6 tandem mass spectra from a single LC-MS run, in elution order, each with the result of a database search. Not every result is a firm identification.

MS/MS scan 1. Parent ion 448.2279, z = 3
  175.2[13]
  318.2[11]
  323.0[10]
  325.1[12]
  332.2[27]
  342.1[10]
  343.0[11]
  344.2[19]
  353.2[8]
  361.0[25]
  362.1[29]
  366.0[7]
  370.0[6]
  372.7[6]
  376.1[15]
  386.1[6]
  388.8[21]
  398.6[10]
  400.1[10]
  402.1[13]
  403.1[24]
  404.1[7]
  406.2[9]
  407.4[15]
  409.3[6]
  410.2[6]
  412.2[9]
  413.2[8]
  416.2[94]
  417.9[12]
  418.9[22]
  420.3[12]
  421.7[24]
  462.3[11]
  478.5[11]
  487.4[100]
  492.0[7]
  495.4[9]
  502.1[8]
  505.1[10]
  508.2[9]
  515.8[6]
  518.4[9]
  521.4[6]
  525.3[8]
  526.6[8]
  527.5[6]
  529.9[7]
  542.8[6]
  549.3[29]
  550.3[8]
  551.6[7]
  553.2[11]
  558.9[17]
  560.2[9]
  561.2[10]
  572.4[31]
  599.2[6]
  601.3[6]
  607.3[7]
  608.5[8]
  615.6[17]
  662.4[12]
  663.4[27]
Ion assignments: none made
Top hit: no peptide assigned

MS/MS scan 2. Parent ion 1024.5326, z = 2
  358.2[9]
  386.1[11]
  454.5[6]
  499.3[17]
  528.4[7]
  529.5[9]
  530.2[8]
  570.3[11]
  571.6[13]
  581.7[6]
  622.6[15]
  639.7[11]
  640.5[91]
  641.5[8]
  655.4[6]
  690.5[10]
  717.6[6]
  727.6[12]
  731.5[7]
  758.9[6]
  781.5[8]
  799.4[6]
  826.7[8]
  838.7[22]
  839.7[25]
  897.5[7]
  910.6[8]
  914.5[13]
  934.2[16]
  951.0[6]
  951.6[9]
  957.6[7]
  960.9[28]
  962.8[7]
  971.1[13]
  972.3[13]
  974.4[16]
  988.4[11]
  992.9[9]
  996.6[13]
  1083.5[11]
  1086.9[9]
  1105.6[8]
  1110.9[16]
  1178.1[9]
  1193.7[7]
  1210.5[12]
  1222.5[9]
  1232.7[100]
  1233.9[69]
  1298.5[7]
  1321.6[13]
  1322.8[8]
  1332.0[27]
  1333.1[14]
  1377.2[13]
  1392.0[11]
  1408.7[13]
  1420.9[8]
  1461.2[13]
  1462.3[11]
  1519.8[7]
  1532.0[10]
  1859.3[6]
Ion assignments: y4 = 529.5, y6 = 727.6, y7 = 826.7, y8 = 897.5, y11 = 1232.7, y12 = 1332.0, y13 = 1461.2, y14 = 1532.0, b6 = 717.6, b11 = 1222.5, b12 = 1321.6, b13 = 1420.9, b14 = 1519.8, b15 2+ = 838.7, b3-H2O = 386.1, b4-H2O = 499.3, b5-H2O = 570.3, b7-NH3 = 799.4, b9-H2O = 996.6, b12 isotope = 1322.8, y12 isotope = 1333.1, y13 isotope = 1462.3
Top hit: EC(cam)NLAEVPTHAVVVRPEK, probability 99%

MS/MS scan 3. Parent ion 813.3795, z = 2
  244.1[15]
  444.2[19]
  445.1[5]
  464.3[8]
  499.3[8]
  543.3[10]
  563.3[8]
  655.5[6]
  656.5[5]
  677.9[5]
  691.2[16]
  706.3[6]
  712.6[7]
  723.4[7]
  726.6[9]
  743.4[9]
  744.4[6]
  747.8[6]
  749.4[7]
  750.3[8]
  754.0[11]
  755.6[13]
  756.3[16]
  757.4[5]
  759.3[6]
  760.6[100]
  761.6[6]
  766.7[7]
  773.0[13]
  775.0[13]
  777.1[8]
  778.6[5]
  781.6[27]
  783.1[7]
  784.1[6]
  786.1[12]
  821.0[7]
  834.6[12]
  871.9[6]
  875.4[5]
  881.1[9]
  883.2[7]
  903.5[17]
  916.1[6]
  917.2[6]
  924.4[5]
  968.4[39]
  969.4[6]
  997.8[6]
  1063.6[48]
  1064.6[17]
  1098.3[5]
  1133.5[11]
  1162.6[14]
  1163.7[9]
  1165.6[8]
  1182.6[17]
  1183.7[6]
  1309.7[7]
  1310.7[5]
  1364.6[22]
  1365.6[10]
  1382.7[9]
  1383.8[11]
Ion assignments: y2 = 244.1, y4 = 444.2, y5 = 543.3, y7 = 743.4, y8 = 903.5, y9 = 1063.6, y10 = 1162.6, y11 = 1309.7, y11 2+ = 655.5, y12 2+ = 691.2, b4 = 464.3, b5 = 563.3, b6 = 723.4, b7 = 883.2, b10 = 1182.6, b12 = 1382.7, y7-NH3 = 726.6, b6-NH3 = 706.3, b10-NH3 = 1165.6, b12-H2O = 1364.6, y4 isotope = 445.1, y9 isotope = 1064.6, y10 isotope = 1163.7, b10 isotope = 1183.7, y11 isotope = 1310.7
Top hit: MNAM(ox)VC(cam)C(cam)SLVSIPK, probability 98%

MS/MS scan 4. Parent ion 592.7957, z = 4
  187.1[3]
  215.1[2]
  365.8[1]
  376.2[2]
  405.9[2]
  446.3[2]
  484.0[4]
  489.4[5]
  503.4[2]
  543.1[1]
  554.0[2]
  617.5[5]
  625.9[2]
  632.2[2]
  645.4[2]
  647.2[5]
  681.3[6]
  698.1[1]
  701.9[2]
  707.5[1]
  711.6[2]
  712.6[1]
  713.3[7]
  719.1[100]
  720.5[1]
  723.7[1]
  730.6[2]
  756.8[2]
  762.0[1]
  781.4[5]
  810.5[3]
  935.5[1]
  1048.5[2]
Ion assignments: y9 2+ = 554.0, y10 2+ = 647.2, y17 3+ = 719.1, b2 = 215.1, b10 2+ = 632.2, b12-H2O 2+ = 730.6, a2 = 187.1
Top hit: TINFEKLTEWTNPNTM(ox)EKR, probability 90%

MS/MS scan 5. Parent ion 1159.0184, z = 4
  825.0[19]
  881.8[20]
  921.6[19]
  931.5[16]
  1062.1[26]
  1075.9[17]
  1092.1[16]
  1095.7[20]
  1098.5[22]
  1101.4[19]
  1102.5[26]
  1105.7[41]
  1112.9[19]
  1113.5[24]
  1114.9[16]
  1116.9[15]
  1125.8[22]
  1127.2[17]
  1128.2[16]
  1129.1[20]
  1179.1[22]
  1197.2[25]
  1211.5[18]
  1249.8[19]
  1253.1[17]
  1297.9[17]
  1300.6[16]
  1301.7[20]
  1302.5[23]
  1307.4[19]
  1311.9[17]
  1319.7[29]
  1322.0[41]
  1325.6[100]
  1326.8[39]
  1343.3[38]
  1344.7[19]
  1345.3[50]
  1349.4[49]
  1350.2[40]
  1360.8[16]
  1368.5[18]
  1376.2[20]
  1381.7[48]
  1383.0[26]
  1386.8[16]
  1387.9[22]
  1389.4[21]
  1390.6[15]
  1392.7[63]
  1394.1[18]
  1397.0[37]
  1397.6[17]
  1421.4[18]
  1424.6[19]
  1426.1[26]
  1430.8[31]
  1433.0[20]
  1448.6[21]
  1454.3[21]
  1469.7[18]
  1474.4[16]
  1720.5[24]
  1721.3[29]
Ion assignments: none made
Top hit: none found

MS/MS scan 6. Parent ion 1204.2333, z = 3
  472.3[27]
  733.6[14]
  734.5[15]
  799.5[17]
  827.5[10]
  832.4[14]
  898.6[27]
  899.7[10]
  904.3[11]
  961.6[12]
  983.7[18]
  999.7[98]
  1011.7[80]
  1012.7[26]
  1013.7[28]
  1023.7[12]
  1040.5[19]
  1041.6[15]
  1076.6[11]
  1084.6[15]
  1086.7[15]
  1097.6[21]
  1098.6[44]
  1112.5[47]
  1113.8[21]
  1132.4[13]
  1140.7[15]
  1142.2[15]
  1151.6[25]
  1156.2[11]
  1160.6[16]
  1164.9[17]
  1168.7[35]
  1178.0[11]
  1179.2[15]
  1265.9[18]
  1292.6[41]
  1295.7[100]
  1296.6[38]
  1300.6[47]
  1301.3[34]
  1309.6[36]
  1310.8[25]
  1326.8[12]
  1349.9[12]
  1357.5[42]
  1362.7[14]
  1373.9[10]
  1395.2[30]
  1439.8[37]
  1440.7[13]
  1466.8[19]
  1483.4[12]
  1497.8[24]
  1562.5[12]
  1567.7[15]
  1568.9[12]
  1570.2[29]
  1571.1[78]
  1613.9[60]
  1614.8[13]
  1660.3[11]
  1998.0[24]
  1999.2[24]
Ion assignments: y4 = 472.3, y6 = 733.6, y8 = 961.6, y9 = 1076.6, y11 = 1292.6, y17 = 1998.0, y17 2+ = 999.7, y22 2+ = 1300.6, y23 2+ = 1357.5, b7 = 827.5, b8 = 898.6, b9 = 1011.7, b13 = 1466.8, b14 = 1613.9, b19 2+ = 1086.7, b27 2+ = 1570.2, b18-H2O 2+ = 1013.7, a7 = 799.5, a9 = 983.7, y12 or b25 2+ = 1439.8, b8 isotope = 899.7, b9 isotope = 1012.7, b14 isotope = 1614.8, y17 isotope = 1999.2
Top hit: VLGFC(cam)HLALPDDQFPEGFQFDTDEVNFPVEK, probability 90%

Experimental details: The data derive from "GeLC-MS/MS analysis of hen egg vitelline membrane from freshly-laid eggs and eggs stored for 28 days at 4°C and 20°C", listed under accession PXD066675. Organism of origin: Gallus gallus. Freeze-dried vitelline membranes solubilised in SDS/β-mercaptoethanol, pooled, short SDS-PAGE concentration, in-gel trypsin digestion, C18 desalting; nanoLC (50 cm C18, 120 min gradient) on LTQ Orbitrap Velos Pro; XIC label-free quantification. The protease here was trypsin. Source instrument: LTQ Orbitrap Velos. Fragment tolerance: 0.5 m/z.